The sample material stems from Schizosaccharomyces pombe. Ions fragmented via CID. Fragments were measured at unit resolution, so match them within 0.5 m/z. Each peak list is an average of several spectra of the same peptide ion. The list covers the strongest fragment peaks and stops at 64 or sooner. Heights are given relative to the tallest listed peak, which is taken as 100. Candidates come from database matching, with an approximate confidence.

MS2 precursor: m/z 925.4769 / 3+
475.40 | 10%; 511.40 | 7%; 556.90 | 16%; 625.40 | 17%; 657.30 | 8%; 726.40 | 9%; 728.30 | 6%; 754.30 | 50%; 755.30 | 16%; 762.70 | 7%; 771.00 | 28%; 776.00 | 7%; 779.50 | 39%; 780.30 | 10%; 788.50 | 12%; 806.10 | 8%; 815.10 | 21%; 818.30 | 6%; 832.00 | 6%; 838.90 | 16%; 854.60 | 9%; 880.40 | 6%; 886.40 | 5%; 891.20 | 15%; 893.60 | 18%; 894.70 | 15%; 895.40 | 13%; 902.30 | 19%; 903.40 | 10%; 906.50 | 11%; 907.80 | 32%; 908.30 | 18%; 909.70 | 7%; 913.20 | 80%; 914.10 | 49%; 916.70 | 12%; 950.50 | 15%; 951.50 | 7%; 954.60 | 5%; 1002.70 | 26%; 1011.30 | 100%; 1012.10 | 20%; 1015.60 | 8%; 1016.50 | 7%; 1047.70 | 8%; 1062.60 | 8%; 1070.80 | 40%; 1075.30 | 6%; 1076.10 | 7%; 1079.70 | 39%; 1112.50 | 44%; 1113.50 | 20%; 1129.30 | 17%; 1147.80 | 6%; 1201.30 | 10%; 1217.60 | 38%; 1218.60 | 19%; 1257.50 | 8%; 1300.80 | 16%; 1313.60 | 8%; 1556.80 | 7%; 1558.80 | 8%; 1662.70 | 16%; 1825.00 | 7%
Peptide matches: {"FLGAEVHPVPVAPFSNPLNYNHQAR": 0.99}
Calculated monoisotopic mass: 2773.4089 Da
Share of listed intensity explained: 62%
Bonds covered: 16 of 24
Protein: Cysteine synthase 1 (cys11, O59701)
Location: 118-142
Taxon: Schizosaccharomyces pombe
Order taken from the database: F1-L2, G3-E5, P8-V9, P10-V11, P13-F14, S15-N16, Q23-A24
Peaks accounted for:
* 511.40 = y4
* 625.40 = y5
* 788.50 = y6
* 902.30 = y7
* 1015.60 = y8
* 1112.50 = y9
* 556.90 = y9^2
* 1313.60 = y11
* 657.30 = y11^2
* 779.50 = y13^2
* 815.10 = y14^2
* 1825.00 = y16
* 913.20 = y16^2
* 1011.30 = y18^2
* 1079.70 = y19^2
* 1129.30 = y20^2
* 1257.50 = y23^2
* 838.90 = y23^3
* 754.30 = b7
* 950.50 = b9
* 1217.60 = b12
* 1662.70 = b16
* 832.00 = b16^2
* 880.40 = b17^2
* 1201.30 = b22^2
* 1300.80 = b24^2
* 726.40 = a7
* 755.30 = b7 M+1
* 903.40 = y7 M+1
* 951.50 = b9 M+1
* 1113.50 = y9 M+1
* 1218.60 = b12 M+1